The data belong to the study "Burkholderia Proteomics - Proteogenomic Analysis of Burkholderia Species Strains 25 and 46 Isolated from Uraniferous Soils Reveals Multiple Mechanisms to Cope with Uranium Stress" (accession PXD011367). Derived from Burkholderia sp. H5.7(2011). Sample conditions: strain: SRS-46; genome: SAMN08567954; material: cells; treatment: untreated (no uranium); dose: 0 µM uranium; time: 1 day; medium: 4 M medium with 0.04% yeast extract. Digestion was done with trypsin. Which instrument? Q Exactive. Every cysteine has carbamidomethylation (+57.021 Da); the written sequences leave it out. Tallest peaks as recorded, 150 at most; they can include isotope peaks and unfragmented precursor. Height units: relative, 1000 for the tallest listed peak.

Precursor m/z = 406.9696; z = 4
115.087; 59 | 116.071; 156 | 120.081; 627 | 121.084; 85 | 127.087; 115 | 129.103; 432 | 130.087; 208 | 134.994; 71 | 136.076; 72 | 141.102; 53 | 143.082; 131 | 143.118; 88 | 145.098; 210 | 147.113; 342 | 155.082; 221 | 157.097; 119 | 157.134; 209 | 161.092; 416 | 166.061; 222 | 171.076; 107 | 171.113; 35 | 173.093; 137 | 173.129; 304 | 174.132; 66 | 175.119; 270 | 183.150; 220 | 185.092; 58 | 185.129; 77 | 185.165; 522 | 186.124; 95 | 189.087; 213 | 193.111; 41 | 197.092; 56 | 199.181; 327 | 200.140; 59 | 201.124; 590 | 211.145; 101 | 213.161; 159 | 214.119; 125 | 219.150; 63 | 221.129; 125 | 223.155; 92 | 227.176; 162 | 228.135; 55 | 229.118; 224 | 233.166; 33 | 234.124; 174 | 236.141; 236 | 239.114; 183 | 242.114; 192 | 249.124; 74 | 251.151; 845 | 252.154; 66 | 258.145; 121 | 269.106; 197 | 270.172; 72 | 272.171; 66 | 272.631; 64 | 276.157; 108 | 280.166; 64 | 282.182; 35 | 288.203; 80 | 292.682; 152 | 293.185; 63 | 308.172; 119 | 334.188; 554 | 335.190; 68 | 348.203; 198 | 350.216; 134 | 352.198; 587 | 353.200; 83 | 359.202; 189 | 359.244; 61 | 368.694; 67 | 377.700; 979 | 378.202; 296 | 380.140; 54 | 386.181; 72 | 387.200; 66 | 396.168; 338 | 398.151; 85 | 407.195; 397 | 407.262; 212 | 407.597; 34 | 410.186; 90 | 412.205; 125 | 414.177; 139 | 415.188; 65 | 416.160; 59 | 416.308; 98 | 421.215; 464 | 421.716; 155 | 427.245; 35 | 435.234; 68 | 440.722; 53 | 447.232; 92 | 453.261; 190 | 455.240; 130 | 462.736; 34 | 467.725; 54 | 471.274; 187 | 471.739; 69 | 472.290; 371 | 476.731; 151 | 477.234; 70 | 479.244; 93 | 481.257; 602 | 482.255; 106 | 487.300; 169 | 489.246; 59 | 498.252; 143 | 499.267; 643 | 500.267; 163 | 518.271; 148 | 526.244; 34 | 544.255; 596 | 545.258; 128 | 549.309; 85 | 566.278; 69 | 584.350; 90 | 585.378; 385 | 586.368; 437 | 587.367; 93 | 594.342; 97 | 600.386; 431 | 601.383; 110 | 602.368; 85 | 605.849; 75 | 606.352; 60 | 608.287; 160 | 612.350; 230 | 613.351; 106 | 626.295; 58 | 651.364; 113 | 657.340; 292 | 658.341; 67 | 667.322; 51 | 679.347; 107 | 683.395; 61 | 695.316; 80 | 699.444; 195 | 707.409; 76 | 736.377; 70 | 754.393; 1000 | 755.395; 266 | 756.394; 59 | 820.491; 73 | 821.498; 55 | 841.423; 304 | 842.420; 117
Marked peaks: 147.113 y1; 276.157 y2; 544.255 y4; 272.631 y4^2; 657.340 y5; 754.393 y6; 377.700 y6^2; 841.423 y7; 421.215 y7^2; 471.739 y8^2; 251.151 b2; 352.198 b3; 499.267 b4; 612.350 b5; 129.103 y1-H2O; 130.087 y1-NH3; 258.145 y2-H2O; 526.244 y4-H2O; 736.377 y6-H2O; 368.694 y6-H2O^2; 462.736 y8-H2O^2; 498.252 y9-H2O^2; 679.347 y12-NH3^2; 334.188 b3-H2O; 481.257 b4-H2O; 594.342 b5-H2O; 223.155 a2; 471.274 a4; 145.098 internal-AT-CO; 155.082 internal-AT-H2O; 157.097 internal-SP-CO; 157.134 internal-IA-CO; 161.092 internal-TS-CO; 171.076 internal-TS-H2O; 173.093 internal-AT; 183.150 internal-PL-CO; 185.092 internal-SP; 185.129 internal-IA; 189.087 internal-TS; 211.145 internal-PL; 221.129 internal-TF-CO; 239.114 internal-HT; 249.124 internal-TF; 269.106 internal-HM; 348.203 internal-PLH; 380.140 internal-HME-H2O; 386.181 internal-HTF; 398.151 internal-HME; 435.234 internal-SPLH; 479.244 internal-PLHM; 608.287 internal-PLHME; 120.081 immonium F; 121.084 immonium F M+1; 252.154 b2 M+1; 335.190 b3-H2O M+1; 353.200 b3 M+1; 378.202 y6^2 M+1; 421.716 y7^2 M+1; 500.267 b4 M+1; 545.258 y4 M+1; 613.351 b5 M+1; 658.341 y5 M+1; 755.395 y6 M+1; 756.394 y6 M+2; 842.420 y7 M+1
Match: IHTFIATSPLHMEK - very strong, 99%
Chemical formula: C74H117N19O20S; Monoisotopic mass: 1623.8443 Da; Mass error: +3.1 ppm; Bond coverage: 11 of 13; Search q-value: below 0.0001; Residues whose order the peaks leave open: I1-H2, H11-M12